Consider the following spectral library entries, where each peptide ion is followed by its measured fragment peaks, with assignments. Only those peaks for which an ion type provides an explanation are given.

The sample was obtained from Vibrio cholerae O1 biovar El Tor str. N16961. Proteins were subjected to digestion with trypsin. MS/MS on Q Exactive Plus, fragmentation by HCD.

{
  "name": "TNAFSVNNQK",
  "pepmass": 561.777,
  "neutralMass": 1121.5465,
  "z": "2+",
  "mz_values": [101.071,120.080,129.102,130.086,147.112,199.070,216.097,287.133,503.256,602.322,689.355,836.423,907.460],
  "intensity_values": [32.33,57.81,63.38,32.97,75.66,17.02,100.00,53.97,28.33,24.27,99.82,63.29,44.98],
  "ion": ["imm. Q","imm. F","y1-H2O","y1-NH3","y1","b2-NH3","b2","b3","y4","y5","y6","y7","y8"]
}
Estimated probability: 90%